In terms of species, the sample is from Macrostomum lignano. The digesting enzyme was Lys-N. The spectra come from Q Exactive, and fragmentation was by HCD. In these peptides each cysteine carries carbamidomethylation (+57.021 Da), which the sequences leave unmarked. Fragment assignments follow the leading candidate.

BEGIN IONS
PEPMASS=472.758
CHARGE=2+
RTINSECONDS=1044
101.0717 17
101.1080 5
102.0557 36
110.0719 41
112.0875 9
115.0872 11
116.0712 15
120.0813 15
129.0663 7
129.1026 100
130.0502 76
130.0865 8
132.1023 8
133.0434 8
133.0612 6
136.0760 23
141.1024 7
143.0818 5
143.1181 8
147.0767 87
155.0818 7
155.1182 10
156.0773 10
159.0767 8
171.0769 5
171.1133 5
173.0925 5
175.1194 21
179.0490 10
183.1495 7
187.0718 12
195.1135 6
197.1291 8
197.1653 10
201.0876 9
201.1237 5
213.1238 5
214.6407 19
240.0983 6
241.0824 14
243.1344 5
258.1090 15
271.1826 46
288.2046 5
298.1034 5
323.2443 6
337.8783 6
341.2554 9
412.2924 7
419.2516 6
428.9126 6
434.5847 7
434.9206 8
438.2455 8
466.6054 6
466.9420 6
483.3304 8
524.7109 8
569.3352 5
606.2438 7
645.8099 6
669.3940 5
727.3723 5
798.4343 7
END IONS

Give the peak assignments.
147.0767 is y1, 341.2554 is b3, 412.2924 is b4, 483.3304 is b5, 669.3940 is b7, 798.4343 is b8, 129.0663 is y1-H2O, 130.0502 is y1-NH3, 258.1090 is y2-H2O, 323.2443 is b3-H2O, 101.1080 is a1, 101.0717 is imm(Q), 102.0557 is imm(E)

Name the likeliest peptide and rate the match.
#1 KVIAAEGEQ	0.99

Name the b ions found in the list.
b3, b4, b5, b7 and b8.

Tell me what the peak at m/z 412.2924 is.
The signal at m/z 412.2924 is annotated b4: the first 4 residues (KVIA), charge 1+.

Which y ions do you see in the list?
y1.

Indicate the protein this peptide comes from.
Reverse transcriptase domain-containing protein (A0A1I8IC22), residues 446 to 454 (other genes whose proteins hold it: 34).